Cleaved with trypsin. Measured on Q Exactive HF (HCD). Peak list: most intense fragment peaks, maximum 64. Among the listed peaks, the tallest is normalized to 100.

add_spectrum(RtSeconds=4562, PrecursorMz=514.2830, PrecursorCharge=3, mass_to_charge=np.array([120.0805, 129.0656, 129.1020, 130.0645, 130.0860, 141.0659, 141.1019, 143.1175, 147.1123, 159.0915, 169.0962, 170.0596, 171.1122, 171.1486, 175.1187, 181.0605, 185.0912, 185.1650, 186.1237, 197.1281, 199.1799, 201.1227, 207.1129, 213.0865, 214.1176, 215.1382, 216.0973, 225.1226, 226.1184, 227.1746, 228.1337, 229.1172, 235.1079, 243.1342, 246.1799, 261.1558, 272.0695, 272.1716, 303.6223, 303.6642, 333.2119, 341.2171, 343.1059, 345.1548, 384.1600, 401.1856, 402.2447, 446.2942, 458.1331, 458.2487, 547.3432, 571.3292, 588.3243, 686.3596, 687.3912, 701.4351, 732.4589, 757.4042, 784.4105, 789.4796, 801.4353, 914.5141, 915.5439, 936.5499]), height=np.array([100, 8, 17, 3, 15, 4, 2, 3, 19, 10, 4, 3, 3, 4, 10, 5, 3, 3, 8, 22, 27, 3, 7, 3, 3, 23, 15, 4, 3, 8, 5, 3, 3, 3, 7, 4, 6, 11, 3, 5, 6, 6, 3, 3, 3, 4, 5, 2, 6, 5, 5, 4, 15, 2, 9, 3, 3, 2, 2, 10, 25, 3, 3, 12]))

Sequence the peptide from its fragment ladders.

Neutral mass 1539.827 Da (precursor m/z 514.2830, 3+).

Reading the y ions from the C-terminus, with water plus a proton (19.018) as the start:
y1 147.1123: +128.0945 = K
y2 246.1799: +99.0676 = V
y3 333.2119: +87.0320 = S
y4 446.2942: +113.0823 = L/I
y5 547.3432: +101.0490 = T
y6 732.4589: +185.1157 = K(+57.02)
y7 789.4796: +57.0207 = G
y8 936.5499: +147.0703 = F
Step from the last y ion to MH+: 604.28 = a gap, left open

Putting the steps together: (604.28 Da)FGK[Carbamidomethyl]TLSVK. This is not a full sequence. L stands for leucine or isoleucine, which have the same mass.

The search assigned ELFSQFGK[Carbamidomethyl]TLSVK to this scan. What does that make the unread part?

- ELFSQ: calculated 604.286, observed 604.28
The whole peptide comes to 1539.830 Da, against 1539.827 measured.

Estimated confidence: fairly high
Peak annotations: 120.0805 = imm F | 129.1020 = y1-H2O | 130.0860 = y1-NH3 | 147.1123 = y1 | 215.1382 = a2 | 225.1226 = b2-H2O | 243.1342 = b2 | 246.1799 = y2 | 333.2119 = y3 | 446.2942 = y4 | 547.3432 = y5 | 732.4589 = y6 | 789.4796 = y7 | 936.5499 = y8